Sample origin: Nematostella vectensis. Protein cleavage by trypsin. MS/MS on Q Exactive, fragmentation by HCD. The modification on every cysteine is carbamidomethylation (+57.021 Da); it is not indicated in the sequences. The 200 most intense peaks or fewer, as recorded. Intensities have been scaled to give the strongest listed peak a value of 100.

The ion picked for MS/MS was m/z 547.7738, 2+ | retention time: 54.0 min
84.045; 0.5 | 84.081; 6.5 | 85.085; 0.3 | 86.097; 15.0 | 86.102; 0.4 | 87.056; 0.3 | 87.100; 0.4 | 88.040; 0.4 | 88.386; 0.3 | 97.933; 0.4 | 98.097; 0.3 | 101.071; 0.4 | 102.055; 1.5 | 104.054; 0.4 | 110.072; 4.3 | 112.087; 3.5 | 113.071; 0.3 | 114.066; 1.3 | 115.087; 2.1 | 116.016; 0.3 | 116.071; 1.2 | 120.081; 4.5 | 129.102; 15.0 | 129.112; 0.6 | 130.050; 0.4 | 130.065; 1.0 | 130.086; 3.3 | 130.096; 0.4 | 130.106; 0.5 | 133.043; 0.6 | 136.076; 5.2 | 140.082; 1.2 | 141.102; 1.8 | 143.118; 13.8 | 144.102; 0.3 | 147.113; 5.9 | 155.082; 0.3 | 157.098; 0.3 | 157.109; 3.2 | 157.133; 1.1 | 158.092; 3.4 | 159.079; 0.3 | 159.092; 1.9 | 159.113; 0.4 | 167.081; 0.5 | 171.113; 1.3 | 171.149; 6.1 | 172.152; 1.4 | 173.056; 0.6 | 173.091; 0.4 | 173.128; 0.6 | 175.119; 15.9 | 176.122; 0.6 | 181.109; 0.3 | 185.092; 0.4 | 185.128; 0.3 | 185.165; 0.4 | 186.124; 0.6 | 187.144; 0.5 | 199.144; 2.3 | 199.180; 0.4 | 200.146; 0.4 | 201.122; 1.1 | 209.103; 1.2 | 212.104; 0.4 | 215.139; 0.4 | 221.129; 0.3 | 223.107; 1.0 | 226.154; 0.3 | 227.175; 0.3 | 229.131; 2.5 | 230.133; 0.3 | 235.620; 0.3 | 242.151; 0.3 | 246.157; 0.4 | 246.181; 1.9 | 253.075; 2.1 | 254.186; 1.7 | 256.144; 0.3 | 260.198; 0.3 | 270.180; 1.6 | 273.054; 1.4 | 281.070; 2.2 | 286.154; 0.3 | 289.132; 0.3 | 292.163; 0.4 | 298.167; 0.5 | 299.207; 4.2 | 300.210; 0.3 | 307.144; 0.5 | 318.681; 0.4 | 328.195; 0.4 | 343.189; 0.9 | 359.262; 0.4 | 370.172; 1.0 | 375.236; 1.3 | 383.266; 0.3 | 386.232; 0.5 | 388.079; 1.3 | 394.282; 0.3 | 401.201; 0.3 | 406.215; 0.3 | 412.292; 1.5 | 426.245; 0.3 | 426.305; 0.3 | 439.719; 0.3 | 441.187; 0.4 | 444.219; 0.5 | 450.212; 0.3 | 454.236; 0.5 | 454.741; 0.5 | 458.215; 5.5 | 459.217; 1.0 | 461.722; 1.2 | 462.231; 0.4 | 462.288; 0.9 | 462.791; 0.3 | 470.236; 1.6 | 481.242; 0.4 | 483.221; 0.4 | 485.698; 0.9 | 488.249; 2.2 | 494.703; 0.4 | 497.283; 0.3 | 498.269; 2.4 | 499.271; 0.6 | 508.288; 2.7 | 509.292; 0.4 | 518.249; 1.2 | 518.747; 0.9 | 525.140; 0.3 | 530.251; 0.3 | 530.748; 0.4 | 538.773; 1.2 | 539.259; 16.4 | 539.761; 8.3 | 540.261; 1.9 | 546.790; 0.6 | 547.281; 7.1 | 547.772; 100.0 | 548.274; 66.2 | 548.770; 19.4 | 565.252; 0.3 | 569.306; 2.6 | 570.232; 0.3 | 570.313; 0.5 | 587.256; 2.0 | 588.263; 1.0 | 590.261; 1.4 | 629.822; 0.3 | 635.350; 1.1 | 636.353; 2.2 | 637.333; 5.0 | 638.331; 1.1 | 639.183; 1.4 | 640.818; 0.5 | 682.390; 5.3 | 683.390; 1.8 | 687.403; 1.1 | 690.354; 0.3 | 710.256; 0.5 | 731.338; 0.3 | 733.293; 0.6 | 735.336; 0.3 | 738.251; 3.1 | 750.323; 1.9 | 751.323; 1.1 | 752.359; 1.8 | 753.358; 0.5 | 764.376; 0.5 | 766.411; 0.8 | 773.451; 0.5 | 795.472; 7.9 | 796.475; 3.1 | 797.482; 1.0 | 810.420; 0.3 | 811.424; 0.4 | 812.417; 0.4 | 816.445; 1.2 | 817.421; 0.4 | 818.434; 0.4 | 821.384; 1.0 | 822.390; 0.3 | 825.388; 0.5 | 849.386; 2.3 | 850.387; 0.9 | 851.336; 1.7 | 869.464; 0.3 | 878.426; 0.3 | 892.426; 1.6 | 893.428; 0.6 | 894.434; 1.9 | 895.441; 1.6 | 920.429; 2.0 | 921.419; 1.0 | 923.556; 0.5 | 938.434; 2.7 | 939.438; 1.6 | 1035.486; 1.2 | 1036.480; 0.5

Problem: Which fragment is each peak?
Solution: {"175.119": "y1", "246.157": "y2", "508.288": "y4", "637.333": "y5", "752.359": "y6", "938.434": "y7", "343.189": "b2", "458.215": "b3", "587.256": "b4", "750.323": "b5", "849.386": "b6", "920.429": "b7", "157.109": "y1-H2O", "158.092": "y1-NH3", "229.131": "y2-NH3", "328.195": "y3-NH3", "735.336": "y6-NH3", "921.419": "y7-NH3", "441.187": "b3-NH3", "570.232": "b4-NH3", "733.293": "b5-NH3", "129.112": "a1", "892.426": "a7", "538.773": "parent-H2O++", "539.259": "parent-NH3++", "547.772": "parent++", "84.045": "E-H2O immonium", "88.040": "D immonium", "102.055": "E immonium", "112.087": "R-NH3 immonium", "136.076": "Y immonium", "159.092": "W immonium", "176.122": "y1 isotope", "230.133": "y2-NH3 isotope", "459.217": "b3 isotope", "509.292": "y4 isotope", "539.761": "parent-NH3++ isotope", "540.261": "parent-NH3++ 2nd isotope", "548.274": "parent++ isotope", "588.263": "b4 isotope", "638.331": "y5 isotope", "751.323": "b5 isotope", "753.358": "y6 isotope", "850.387": "b6 isotope", "893.428": "a7 isotope", "939.438": "y7 isotope"}

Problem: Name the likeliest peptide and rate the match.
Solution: RWDEYVAR - high

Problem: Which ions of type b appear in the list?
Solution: b2, b3, b4, b5, b6 and b7.

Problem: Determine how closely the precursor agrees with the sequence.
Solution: The computed m/z is 547.7725; the error is therefore +2.3 ppm.